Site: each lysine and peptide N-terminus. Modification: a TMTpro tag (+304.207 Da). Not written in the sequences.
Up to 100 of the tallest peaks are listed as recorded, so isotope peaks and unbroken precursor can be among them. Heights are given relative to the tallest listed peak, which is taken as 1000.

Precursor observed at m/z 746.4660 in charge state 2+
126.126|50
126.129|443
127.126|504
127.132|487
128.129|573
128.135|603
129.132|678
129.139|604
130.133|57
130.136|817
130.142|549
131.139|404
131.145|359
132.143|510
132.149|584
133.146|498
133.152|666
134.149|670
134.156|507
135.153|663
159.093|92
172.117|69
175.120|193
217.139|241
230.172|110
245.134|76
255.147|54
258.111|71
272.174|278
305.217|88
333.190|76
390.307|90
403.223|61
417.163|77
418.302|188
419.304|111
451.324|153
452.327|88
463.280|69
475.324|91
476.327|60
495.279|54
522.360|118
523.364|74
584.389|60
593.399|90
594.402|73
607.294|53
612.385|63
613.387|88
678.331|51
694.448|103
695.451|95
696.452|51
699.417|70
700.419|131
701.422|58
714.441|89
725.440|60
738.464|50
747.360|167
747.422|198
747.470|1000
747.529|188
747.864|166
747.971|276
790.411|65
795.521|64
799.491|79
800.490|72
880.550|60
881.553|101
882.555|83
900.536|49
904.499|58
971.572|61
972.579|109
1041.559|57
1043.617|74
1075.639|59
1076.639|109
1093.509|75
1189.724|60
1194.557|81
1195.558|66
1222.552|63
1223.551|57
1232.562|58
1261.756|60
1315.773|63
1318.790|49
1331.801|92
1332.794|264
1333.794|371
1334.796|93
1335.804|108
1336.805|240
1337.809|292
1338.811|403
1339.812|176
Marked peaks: 126.126 reporter ion, 126.129 reporter ion, 127.126 reporter ion, 127.132 reporter ion, 128.129 reporter ion, 128.135 reporter ion, 129.132 reporter ion, 129.139 reporter ion, 130.133 reporter ion, 130.136 reporter ion, 130.142 reporter ion, 131.139 reporter ion, 131.145 reporter ion, 132.143 reporter ion, 132.149 reporter ion, 133.146 reporter ion, 133.152 reporter ion, 134.149 reporter ion, 134.156 reporter ion, 135.153 reporter ion, 305.217 intact tag, 390.307 a1, 418.302 b1, 419.304 b1 13C, 451.324 y1, 452.327 y1 13C, 475.324 b2, 476.327 b2 13C, 522.360 y2, 523.364 y2 13C, 584.389 a3, 593.399 y3, 612.385 b3, 694.448 y4, 695.451 y4 13C, 696.452 y4 13C2, 699.417 b4, 880.550 y6
Interpretation: LGHSVTAAK
Reliability: near certain, 99%
PTMs: only the fixed ones
Chemical formula: C54[13C]14H116N14[15N]4O18
Monoisotopic mass: 1490.9066 Da
Matched intensity: 60%
Bonds covered: 8 of 8
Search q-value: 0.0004
Protein match: Sideroflexin-3 (Sfxn3, Q91V61)
Residues: 214-222

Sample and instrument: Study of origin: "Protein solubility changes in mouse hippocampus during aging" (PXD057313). Sample from Mus musculus. The sample: run type: fraction series; material: hippocampus; fraction: 7. The protein sample was treated with trypsin for digestion. Measured on Orbitrap Exploris 480 (HCD).